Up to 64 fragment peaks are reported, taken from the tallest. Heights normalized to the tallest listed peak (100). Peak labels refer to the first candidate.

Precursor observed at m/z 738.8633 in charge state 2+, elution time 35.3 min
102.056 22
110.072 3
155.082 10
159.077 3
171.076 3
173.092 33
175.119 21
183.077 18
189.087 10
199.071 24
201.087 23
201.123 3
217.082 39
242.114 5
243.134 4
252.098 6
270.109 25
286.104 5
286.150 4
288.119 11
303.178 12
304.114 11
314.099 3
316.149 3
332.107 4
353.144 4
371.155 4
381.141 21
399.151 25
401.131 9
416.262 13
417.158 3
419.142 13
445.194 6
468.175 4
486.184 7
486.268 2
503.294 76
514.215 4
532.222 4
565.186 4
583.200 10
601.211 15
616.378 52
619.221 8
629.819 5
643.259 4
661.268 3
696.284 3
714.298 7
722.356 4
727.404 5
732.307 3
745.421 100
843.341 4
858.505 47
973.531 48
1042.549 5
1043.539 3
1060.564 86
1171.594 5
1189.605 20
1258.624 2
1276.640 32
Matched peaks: 745.421 (y6), 1060.564 (y9), 503.294 (y4), 616.378 (y5), 973.531 (y8), 858.505 (y7), 217.082 (internal SE), 173.092 (a2), 1276.640 (y11), 399.151 (b4-H2O), 270.109 (b3-H2O), 199.071 (internal SE-H2O), 201.087 (b2), 102.056 (a1), 175.119 (y1), 1189.605 (y10), 183.077 (b2-H2O), 601.211 (b6-H2O), 416.262 (y3), 419.142 (internal SESD), 303.178 (y2), 288.119 (b3), 304.114 (internal SES), 189.087 (internal SE-CO), 619.221 (b6), 714.298 (b7-H2O), 486.184 (b5-H2O), 445.194 (internal ESDI), 727.404 (y6-H2O), 1042.549 (y9-H2O), 286.104 (internal SES-H2O), 629.819 (y11-H2O^2), 1171.594 (y10-H2O), 843.341 (b8-H2O), 286.150 (y2-NH3), 243.134 (internal IE), 332.107 (internal ESD), 732.307 (b7), 316.149 (internal SDI), 417.158 (b4), 314.099 (internal ESD-H2O), 201.123 (internal IS), 1043.539 (y9-NH3), 159.077 (internal AS), 486.268 (y4-NH3), 1258.624 (y11-H2O)
Shortlist:
1) EASESDIEISLQR, confident, 99%
Modified residues: none | Calculated mass: 1475.7104 Da | Precursor error: +1.1 ppm | Backbone bonds with an ion: 11 of 12 | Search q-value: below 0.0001 | Protein match: Succinate dehydrogenase flavoprotein subunit (sdhA, A0A6L9JG92) | Protein's organism: Photorhabdus laumondii | Observed mass: 1475.712 Da

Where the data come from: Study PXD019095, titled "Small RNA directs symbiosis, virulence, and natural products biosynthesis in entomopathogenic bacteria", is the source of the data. The analysed material came from Photorhabdus laumondii. Digestion enzyme: trypsin. The instrument in this experiment was Q Exactive.